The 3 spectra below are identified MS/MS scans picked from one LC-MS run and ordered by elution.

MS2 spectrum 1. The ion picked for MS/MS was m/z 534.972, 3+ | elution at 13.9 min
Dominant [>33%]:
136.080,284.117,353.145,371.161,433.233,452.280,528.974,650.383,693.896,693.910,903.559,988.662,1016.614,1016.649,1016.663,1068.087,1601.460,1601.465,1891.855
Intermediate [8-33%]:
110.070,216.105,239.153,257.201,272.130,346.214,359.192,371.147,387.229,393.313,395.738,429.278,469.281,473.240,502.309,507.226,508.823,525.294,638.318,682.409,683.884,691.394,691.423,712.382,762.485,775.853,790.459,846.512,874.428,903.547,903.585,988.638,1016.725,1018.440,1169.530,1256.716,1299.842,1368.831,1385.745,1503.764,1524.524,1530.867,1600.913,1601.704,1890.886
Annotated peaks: 691.394 -> b6, 346.214 -> b6^2+, 790.459 -> b7 +V, 395.738 -> b7^2+, 903.547 -> b8 +L, 452.280 -> b8^2+, 1016.649 -> b9 +L, 508.823 -> b9^2+, 650.383 -> b12^2+ +PAD, 693.896 -> b13^2+ +S, 387.229 -> b7-NH3^2+, 988.638 -> a9, 528.974 -> parent-H2O^3+, 371.161 -> int. PADS, 110.070 -> imm H
ID: NVIRHAVLLPADSPT
Estimated probability: 85%

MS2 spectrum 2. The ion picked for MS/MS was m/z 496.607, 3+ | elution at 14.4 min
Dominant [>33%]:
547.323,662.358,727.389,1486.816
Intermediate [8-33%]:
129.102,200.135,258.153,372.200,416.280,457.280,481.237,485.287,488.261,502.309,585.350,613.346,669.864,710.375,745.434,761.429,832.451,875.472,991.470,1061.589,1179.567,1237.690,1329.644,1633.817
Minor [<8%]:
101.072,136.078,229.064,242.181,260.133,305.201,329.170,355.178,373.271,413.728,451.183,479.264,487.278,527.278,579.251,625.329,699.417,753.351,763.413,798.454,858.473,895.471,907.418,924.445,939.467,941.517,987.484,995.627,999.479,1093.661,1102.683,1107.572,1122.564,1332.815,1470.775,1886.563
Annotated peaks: 547.323 -> y5, 662.358 -> y6 +D, 761.429 -> y7 +V, 875.472 -> y8 +N, 258.153 -> b2 +TR, 372.200 -> b3 +N, 485.287 -> b4 +L, 613.346 -> b5 +Q, 727.389 -> b6 +N, 413.728 -> b7^2+ +V, 200.135 -> y4-NH3^2+, 355.178 -> b3-NH3, 710.375 -> b6-NH3, 924.445 -> b8-NH3, 585.350 -> a5, 488.261 -> int. DMKI, 101.072 -> imm Q
ID: TRNLQNVDMKIGV
Estimated probability: 99%

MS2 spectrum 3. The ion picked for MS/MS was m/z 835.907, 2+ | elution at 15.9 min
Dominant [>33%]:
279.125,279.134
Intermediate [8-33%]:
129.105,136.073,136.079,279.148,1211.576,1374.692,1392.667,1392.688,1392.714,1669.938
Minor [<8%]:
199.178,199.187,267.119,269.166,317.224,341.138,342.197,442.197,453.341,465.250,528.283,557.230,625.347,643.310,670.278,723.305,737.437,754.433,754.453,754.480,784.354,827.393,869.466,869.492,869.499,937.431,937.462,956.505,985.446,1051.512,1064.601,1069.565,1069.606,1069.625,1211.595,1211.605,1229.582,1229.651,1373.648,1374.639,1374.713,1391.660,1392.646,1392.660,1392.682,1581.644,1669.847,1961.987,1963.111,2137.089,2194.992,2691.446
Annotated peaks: 279.134 -> y2 +PY, 442.197 -> y3 +Y, 342.197 -> b3 +IID, 754.453 -> b7, 869.466 -> b8 +D, 956.505 -> b9 +S, 1229.582 -> b12 +DAS, 1392.667 -> b13 +Y, 737.437 -> b7-NH3, 1211.595 -> b12-H2O, 1374.639 -> b13-H2O, 199.178 -> a2, 827.393 -> parent-NH3^2+, 136.073 -> imm Y
ID: IIDNKGIDSDASYPY
Estimated probability: 90%

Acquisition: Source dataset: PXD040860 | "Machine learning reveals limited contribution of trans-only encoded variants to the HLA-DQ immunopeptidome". The sample derives from Homo sapiens. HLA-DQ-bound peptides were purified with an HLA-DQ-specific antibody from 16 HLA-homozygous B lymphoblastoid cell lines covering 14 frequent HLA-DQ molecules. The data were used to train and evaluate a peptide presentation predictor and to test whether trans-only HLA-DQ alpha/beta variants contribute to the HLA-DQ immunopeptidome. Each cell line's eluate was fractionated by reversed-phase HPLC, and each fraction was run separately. Recorded for this sample: run type: fraction series; strain: IHW09013; material: HLA-homozygous B lymphoblastoid cells; medium: RPMI with 15% fetal bovine serum and sodium pyruvate; extract: HLA-DQ-bound peptides (SPVL3 antibody affinity eluate); fraction: RP-HPLC fraction 20. The peptides were measured without protease digestion. Instrument: TripleTOF 5600.